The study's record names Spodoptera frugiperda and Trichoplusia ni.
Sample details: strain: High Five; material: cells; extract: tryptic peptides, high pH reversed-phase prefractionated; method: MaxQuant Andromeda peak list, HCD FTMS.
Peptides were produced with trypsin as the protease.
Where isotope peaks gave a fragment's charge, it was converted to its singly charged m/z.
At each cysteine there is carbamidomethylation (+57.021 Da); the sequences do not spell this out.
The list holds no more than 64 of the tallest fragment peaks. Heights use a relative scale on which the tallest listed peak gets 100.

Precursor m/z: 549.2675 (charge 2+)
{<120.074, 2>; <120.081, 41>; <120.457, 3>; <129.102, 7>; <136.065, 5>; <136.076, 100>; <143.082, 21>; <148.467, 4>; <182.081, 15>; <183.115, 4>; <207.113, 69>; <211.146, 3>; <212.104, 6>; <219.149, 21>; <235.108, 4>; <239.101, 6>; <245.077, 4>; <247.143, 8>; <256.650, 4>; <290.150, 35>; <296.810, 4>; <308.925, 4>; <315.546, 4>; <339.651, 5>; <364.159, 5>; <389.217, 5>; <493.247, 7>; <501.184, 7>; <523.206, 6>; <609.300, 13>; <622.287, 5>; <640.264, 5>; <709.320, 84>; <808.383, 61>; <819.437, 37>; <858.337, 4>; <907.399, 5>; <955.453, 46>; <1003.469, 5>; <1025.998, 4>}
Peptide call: (carb)-VFVSEMNTK
Posterior probability: 80%
Measured neutral mass: 1096.520 Da
Matched peaks:
- 709.320: y6
- 808.383: y7
- 955.453: y8
- 120.081: imm. F
- 290.150: b2
- 143.082: b1
- 219.149: FV-CO internal
- 247.143: FV internal
- 129.102: y1-H2O
- 493.247: y4
- 622.287: y5
- 389.217: b3